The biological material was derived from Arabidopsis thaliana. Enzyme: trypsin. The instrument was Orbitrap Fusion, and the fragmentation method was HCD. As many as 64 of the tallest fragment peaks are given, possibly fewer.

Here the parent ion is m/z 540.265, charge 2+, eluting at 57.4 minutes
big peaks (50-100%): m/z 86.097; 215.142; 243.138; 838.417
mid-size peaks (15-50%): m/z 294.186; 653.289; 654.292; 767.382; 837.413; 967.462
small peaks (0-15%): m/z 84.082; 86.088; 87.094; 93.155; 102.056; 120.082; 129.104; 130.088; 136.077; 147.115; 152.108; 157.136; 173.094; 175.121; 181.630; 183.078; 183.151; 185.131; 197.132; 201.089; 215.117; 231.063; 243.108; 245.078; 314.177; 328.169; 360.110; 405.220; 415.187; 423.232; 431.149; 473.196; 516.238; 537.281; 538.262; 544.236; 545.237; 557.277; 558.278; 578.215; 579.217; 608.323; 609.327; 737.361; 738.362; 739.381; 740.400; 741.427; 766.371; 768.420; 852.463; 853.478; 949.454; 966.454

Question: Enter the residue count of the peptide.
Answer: Its length is 9 residues.

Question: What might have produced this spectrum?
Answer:
* LEAIDDEFK, 0.99

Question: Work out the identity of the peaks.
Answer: 84.08 -> immonium K-NH3, 86.10 -> immonium L/I, 102.06 -> immonium E, 120.08 -> immonium F, 129.10 -> y1-H2O, 130.09 -> y1-NH3, 147.12 -> y1, 157.14 -> int(AI-CO), 173.09 -> int(EA-CO), 183.08 -> int(EA-H2O), 185.13 -> int(AI), 201.09 -> int(EA), 215.14 -> a2, 231.06 -> int(DD), 243.14 -> b2, 294.19 -> y2, 314.18 -> b3, 360.11 -> int(DDE), 405.22 -> y3-H2O, 415.19 -> int(AIDD), 423.23 -> y3, 473.20 -> int(IDDE), 538.26 -> y4, 653.29 -> y5, 766.37 -> y6, 837.41 -> y7, 966.45 -> y8

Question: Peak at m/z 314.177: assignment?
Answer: Ion b3 is the peak at m/z 314.177: the first 3 residues (LEA), charge 1+.

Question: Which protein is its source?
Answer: Succinate dehydrogenase [ubiquinone] iron-sulfur subunit 1, mitochondrial (SDH2-1, Q8LBZ7), residues 239 to 247; number of other genes with the same peptide: 3.

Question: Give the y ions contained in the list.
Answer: y1, y2, y3, y4, y5, y6, y7 and y8.